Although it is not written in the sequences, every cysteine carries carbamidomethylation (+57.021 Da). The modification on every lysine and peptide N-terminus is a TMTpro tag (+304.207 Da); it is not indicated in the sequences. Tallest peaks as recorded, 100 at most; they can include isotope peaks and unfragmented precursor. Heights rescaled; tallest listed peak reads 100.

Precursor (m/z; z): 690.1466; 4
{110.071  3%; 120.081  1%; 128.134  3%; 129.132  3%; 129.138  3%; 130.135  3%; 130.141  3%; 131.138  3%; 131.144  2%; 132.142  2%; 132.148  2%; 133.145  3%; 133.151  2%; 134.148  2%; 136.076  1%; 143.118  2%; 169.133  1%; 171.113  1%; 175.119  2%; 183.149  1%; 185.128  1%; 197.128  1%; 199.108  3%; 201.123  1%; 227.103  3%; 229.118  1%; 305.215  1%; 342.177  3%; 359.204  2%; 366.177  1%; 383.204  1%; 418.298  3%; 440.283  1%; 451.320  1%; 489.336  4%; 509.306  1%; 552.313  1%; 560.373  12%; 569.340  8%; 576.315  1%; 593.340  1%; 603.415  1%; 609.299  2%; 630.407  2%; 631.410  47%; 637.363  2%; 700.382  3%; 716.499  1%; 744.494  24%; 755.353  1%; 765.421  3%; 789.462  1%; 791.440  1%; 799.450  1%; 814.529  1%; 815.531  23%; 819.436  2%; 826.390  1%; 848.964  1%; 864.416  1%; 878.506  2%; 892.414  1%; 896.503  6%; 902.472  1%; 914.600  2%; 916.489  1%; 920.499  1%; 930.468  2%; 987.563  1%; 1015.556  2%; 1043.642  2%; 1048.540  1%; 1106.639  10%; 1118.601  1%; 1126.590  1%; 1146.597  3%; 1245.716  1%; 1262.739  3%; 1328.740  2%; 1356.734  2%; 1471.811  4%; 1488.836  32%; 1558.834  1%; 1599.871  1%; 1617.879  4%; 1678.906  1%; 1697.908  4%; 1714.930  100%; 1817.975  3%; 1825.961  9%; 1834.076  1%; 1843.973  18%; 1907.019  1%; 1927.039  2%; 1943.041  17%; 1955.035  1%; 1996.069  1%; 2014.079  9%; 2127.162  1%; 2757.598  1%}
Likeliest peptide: LAAALAVEPEPERPIPVMPLPSR (firm)
Calculated mass: 2756.5583 Da
Share of listed intensity explained: 88%
Bond coverage: 18 of 22
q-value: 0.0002
Neutral mass: 2756.557 Da
Order not shown by the fragments: P11-E12, P14-I15, P19-L20, P21-S22
Fragment assignments: 175.119 = y1, 359.204 = y3, 569.340 = y5, 700.382 = y6, 799.450 = y7, 896.503 = y8, 1106.639 = y10, 1262.739 = y11, 1488.836 = y13, 1617.879 = y14, 1714.930 = y15, 1843.973 = y16, 1943.041 = y17, 2014.079 = y18, 2127.162 = y19, 418.298 = b1, 489.336 = b2, 560.373 = b3, 631.410 = b4, 744.494 = b5, 815.531 = b6, 914.600 = b7, 1043.642 = b8, 342.177 = y3-NH3, 552.313 = y5-NH3, 1245.716 = y11-NH3, 1471.811 = y13-NH3, 1599.871 = y14-H2O, 1697.908 = y15-NH3, 848.964 = y15-H2O++, 1825.961 = y16-H2O, 1996.069 = y18-H2O, 603.415 = a4, 716.499 = a5, 143.118 = int(AV-CO), 169.133 = int(PV-CO), 171.113 = int(AV), 185.128 = int(AL), 197.128 = int(PV), 199.108 = int(EP-CO), 201.123 = int(VE-CO), 227.103 = int(EP), 229.118 = int(VE), 383.204 = int(PER), 593.340 = int(PERPI), 609.299 = int(PEPER), 305.215 = whole tag, 128.134 = tag reporter, 129.132 = tag reporter, 129.138 = tag reporter, 130.135 = tag reporter, 130.141 = tag reporter, 131.138 = tag reporter, 131.144 = tag reporter, 132.142 = tag reporter, 132.148 = tag reporter, 133.145 = tag reporter, 133.151 = tag reporter, 134.148 = tag reporter

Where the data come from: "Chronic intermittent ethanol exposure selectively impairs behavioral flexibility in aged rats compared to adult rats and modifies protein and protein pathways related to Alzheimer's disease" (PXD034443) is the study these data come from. The sample was prepared from Rattus norvegicus. Sample conditions: material: hippocampus; time: aged (70 weeks old at start); tmt mix: ethanol gavage and water gavage rats; fraction: 8. Digested with trypsin. Acquisition was done on Q Exactive HF.